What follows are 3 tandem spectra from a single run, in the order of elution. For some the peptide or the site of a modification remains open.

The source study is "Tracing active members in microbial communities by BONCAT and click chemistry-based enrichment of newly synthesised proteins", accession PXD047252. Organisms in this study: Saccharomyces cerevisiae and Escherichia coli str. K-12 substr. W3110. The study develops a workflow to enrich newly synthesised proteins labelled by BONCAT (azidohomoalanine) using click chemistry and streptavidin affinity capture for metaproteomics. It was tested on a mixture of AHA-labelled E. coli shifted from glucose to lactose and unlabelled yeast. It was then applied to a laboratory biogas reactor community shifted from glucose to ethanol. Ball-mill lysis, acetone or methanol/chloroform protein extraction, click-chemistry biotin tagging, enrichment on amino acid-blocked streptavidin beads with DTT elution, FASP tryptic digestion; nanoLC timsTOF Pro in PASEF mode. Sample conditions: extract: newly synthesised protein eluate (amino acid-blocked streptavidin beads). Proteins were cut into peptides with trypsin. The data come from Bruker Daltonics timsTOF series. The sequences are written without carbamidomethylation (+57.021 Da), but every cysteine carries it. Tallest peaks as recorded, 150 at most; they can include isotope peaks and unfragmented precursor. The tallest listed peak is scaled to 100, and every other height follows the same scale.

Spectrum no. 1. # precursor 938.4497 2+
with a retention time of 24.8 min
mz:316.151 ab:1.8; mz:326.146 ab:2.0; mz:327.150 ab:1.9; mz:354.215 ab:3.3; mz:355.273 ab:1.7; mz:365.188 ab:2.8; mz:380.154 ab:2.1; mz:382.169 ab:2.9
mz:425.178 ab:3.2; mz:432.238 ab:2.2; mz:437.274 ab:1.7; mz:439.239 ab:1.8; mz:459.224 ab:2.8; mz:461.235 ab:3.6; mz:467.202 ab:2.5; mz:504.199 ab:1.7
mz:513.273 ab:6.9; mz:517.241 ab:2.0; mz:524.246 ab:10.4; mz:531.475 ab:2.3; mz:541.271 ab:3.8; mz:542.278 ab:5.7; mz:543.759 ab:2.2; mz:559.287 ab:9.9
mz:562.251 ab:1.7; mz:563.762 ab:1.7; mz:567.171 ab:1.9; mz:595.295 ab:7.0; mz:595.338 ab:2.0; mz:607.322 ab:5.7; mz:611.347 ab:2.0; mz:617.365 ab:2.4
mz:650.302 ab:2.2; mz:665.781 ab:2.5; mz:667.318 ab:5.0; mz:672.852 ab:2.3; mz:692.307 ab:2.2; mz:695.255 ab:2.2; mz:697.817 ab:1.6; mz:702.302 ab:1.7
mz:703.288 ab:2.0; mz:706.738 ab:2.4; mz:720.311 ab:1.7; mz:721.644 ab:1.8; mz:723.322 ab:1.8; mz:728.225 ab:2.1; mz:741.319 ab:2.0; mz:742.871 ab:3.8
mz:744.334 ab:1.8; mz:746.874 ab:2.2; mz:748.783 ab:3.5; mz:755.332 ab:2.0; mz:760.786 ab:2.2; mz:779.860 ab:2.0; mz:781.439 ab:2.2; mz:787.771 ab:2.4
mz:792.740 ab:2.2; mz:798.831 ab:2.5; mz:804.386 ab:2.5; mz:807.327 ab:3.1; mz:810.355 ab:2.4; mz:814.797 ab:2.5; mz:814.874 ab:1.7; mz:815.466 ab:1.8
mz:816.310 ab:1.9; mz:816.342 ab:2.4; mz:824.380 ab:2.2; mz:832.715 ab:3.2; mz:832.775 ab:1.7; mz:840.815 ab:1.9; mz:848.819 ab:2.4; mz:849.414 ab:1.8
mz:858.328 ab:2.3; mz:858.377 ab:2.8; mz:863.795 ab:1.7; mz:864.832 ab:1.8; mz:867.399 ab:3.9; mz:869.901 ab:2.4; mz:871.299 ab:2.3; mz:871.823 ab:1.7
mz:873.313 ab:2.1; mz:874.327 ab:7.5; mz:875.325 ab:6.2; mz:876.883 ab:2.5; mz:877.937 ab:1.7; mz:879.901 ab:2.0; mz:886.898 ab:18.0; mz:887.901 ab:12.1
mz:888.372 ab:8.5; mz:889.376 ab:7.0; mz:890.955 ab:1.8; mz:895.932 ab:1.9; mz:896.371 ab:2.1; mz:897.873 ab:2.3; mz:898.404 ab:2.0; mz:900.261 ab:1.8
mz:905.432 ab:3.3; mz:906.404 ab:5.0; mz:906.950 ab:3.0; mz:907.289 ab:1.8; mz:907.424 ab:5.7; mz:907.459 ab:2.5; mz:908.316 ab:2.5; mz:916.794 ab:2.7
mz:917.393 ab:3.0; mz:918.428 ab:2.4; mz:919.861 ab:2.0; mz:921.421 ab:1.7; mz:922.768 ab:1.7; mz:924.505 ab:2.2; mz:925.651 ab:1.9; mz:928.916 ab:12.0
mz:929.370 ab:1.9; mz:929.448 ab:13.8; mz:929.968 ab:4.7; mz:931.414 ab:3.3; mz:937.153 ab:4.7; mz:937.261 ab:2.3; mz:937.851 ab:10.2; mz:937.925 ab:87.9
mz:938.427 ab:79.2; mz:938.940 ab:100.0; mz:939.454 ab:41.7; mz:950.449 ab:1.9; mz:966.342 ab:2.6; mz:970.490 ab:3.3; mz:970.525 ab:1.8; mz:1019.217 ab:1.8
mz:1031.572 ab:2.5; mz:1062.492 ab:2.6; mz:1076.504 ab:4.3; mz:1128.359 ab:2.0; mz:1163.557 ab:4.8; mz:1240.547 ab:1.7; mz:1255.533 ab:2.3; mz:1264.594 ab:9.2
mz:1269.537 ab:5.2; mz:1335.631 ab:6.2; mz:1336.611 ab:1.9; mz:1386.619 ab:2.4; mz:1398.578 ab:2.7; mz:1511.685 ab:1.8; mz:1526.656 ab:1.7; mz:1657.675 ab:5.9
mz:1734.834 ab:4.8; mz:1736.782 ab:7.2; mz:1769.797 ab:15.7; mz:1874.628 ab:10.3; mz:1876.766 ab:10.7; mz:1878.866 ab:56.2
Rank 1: AANAGGVATSGLEM(+15.99)AQNAAR
Certainty: 0.90
PTMs: oxidation on M14
Precursor error: -3.0 ppm
Backbone bonds with an ion: 7 of 19
Peak identities:
559.287 → y_5
906.404 → y_8 +EM(+15.99)A
1076.504 → y_10 +GL
1163.557 → y_11 +S
1264.594 → y_12 +T
1335.631 → y_13 +A
867.399 → y_18++
541.271 → b_7
970.490 → b_12
542.278 → y_5-NH3
425.178 → b_6-NH3
524.246 → b_7-NH3
595.295 → b_8-NH3
513.273 → a_7
929.448 → precursor-H2O++

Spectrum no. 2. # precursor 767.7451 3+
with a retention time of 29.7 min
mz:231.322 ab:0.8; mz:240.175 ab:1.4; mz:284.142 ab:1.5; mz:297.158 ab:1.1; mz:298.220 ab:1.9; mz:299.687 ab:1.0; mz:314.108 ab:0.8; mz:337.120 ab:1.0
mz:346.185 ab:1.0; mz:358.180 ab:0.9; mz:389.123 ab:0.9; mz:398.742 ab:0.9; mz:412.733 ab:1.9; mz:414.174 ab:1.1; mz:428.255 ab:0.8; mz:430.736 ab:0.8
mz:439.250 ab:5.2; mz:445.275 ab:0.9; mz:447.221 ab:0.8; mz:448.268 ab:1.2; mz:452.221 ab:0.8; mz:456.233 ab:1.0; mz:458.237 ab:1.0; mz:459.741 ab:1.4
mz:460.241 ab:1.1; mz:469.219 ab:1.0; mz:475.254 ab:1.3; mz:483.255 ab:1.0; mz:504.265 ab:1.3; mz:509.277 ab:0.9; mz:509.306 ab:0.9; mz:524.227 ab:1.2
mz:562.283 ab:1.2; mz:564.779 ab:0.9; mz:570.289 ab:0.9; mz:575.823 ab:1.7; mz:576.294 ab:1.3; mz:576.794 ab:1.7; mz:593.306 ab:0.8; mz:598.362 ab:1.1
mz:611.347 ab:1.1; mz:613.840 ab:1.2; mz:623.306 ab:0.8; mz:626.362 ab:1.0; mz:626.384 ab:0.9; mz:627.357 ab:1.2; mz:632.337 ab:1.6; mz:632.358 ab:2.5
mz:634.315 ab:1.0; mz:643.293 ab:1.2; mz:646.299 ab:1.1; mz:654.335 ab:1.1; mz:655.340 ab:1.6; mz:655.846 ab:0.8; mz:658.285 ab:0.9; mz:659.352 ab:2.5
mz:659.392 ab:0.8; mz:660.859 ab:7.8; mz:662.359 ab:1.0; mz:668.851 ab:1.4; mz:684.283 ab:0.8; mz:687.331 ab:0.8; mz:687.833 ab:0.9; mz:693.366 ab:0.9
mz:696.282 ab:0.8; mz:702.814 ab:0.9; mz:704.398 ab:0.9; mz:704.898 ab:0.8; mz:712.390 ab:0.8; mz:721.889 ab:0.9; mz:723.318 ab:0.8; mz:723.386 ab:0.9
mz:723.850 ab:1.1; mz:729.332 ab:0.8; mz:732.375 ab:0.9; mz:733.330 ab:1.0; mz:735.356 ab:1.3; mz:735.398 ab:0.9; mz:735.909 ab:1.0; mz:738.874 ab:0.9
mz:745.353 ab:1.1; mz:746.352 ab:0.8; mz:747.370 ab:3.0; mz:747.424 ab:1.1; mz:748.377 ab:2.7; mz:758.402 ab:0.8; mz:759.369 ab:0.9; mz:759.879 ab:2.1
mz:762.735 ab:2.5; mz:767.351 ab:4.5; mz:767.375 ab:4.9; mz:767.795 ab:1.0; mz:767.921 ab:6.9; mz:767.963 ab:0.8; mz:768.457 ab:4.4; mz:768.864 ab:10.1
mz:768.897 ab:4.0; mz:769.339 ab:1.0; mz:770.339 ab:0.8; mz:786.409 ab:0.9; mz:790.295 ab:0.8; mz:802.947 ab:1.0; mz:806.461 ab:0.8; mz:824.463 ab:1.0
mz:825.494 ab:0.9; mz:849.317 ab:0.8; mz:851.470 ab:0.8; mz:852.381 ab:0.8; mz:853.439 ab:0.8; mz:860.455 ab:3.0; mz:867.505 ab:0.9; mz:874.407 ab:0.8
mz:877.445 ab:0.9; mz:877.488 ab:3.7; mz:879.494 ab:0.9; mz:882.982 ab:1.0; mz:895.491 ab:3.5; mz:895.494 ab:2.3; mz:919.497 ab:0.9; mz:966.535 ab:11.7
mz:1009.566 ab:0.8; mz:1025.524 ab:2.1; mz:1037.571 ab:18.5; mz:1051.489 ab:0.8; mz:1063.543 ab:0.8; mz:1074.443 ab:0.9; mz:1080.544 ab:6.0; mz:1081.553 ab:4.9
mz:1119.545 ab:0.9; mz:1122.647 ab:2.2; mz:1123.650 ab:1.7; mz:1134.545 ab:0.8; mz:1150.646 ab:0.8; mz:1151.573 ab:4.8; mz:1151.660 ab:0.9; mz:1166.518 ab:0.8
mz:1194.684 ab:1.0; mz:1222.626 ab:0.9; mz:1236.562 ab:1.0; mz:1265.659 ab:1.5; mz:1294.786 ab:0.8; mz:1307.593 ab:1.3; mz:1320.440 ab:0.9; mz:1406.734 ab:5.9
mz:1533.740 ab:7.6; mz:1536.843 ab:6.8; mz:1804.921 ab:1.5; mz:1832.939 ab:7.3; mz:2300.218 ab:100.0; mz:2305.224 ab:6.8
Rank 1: RIINEPTAAALAYGLDKGTGNR
Certainty: 0.99
PTMs: none
Precursor error: -4.4 ppm
Backbone bonds with an ion: 13 of 21
Peak identities:
346.185 → y_3 +GNR
447.221 → y_4 +T
632.337 → y_6 +KG
747.370 → y_7 +D
860.455 → y_8 +L
430.736 → y_8++
1080.544 → y_10 +YG
1151.573 → y_11 +A
576.294 → y_11++
1406.734 → y_14 +AAL
1804.921 → y_18
626.362 → b_5
824.463 → b_7 +PT
412.733 → b_7++
895.494 → b_8 +A
966.535 → b_9 +A
1037.571 → b_10 +A
1150.646 → b_11 +L
575.823 → b_11++
611.347 → b_12++ +A
1134.545 → y_11-NH3
659.352 → y_13-H2O++
806.461 → b_7-H2O
877.488 → b_8-H2O
439.250 → b_8-H2O++
475.254 → b_9-NH3++
712.390 → b_14-H2O++
1536.843 → b_15-H2O
919.497 → b_18-NH3++
598.362 → a_5
867.505 → a_8
576.794 → y_11++ iso1
748.377 → y_7 iso1
1081.553 → y_10 iso1

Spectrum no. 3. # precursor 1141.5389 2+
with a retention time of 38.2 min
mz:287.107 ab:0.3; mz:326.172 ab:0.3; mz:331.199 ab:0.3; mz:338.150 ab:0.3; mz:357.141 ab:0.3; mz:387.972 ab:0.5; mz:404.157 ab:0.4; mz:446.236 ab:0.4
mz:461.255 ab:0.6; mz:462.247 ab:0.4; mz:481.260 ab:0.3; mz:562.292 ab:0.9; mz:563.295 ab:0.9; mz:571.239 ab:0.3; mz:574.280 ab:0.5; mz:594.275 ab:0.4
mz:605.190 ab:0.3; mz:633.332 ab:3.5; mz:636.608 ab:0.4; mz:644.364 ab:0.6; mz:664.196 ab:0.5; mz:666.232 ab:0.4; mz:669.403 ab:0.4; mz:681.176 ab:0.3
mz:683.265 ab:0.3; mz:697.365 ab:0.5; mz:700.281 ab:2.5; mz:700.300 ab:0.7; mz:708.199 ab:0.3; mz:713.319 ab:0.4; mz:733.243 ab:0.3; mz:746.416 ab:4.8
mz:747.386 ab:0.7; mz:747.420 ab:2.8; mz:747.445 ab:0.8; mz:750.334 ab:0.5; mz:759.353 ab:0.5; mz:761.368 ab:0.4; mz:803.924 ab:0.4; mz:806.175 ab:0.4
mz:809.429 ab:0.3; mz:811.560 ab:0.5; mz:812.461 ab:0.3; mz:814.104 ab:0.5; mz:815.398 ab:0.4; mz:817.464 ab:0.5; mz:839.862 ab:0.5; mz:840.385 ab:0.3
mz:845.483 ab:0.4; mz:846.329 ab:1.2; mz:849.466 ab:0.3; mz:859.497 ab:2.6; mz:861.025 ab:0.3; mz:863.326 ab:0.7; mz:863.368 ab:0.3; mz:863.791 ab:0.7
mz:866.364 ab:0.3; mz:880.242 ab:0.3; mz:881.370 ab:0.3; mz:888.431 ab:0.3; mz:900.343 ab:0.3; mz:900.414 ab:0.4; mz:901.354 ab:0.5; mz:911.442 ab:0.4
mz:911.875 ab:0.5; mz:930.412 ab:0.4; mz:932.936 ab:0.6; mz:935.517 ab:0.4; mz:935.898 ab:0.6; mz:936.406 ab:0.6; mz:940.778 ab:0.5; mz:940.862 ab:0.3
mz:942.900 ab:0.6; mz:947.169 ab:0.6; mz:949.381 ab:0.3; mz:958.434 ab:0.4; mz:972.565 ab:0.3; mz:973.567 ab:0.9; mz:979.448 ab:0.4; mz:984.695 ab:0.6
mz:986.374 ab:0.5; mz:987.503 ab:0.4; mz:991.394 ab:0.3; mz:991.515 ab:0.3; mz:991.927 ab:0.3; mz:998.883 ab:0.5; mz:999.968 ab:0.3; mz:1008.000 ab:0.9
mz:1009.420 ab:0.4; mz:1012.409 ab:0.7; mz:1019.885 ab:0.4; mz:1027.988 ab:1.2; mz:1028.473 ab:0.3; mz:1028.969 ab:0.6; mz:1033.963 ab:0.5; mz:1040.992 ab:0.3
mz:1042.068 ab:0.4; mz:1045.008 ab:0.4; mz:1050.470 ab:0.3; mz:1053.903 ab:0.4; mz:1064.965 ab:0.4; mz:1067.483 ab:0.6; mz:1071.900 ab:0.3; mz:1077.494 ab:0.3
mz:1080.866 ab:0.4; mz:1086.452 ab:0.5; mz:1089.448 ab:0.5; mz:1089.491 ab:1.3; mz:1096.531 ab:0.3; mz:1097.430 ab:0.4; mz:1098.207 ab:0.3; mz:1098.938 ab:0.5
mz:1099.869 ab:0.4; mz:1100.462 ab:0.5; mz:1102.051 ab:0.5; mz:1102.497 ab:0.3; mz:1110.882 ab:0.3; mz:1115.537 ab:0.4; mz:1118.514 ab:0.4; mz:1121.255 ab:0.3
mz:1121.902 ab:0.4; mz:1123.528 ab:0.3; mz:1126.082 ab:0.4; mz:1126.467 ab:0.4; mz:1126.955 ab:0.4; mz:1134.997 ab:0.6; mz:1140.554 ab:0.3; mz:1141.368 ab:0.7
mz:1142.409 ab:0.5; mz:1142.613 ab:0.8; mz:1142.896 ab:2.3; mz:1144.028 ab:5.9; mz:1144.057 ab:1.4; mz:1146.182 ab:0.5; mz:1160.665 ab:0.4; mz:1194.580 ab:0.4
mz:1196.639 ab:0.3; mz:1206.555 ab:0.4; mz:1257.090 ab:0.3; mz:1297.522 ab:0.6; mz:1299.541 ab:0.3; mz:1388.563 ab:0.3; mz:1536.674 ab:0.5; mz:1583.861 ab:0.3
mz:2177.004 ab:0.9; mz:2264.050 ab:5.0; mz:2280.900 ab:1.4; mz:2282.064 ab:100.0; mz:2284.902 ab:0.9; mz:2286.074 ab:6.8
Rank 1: LNGDNGEYTCDALIIATGASAR
Certainty: 0.60
Other candidates: something else, probability 0.40
Peak identities:
461.255 → y_5
562.292 → y_6 +T
633.332 → y_7 +A
746.416 → y_8 +I
859.497 → y_9 +I
972.565 → y_10 +L
1027.988 → y_20++
571.239 → b_6
700.281 → b_7 +E
863.368 → b_8 +Y
1536.674 → b_14
932.936 → y_18-H2O++
683.265 → b_7-NH3
846.329 → b_8-NH3
2282.064 → precursor
747.420 → y_8 iso1